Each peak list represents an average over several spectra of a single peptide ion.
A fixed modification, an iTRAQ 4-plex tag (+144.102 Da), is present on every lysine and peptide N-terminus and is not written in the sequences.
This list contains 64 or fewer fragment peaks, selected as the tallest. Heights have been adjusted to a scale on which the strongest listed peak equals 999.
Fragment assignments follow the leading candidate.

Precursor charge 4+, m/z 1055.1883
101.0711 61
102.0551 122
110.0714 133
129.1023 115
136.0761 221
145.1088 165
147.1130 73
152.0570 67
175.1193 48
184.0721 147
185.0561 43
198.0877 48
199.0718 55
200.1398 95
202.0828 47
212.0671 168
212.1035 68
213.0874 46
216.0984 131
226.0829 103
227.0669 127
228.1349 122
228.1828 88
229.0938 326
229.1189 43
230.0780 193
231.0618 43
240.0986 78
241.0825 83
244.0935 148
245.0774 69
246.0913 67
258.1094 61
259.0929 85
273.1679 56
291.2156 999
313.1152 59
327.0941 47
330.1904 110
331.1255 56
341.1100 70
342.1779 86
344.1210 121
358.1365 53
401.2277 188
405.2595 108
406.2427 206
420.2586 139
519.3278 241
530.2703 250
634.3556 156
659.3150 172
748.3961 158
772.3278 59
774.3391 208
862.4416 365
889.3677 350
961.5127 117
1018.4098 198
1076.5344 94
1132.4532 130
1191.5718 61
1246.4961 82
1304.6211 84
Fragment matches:
291.22: y1+
406.24: y2+
519.33: y3+
634.36: y4+
748.40: y5+
862.44: y6+
961.51: y7+
1076.53: y8+
1304.62: y10+
273.17: b2+
330.19: b3+
401.23: b4+
530.27: b5+
659.32: b6+
774.34: b7+
889.37: b8+
1018.41: b9+
1132.45: b10+
1246.50: b11+
198.09: internal-NT-H2O
200.14: internal-NL-CO
202.08: internal-DN-CO
216.10: internal-NT
226.08: internal-EN-H2O
227.07: internal-ED-H2O
228.13: internal-NL
229.09: internal-NN
229.12: internal-LD
230.08: internal-DN
231.06: internal-DD
240.10: internal-GAE-H2O
241.08: internal-EE-H2O
244.09: internal-EN
245.08: internal-ED
246.09: internal-NM
258.11: internal-GAE
259.09: internal-EE
313.12: internal-DNT-H2O
331.13: internal-DNT
342.18: internal-NNI
344.12: internal-NND
358.14: internal-ENN
102.06: Imm-E
145.11: cleaved tag
Leading candidate: GAGAEEDDENNS(ph)NLDNTNNENNINMNNDVNNDLDK
Estimated confidence: 0.75
Other possibilities: GAGAEEDDENNSNLDNT(ph)NNENNINMNNDVNNDLDK (confidence 0.25)
The site of the modification is ambiguous.

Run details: The specimen is from Plasmodium falciparum. MS2 fragmentation method: HCD.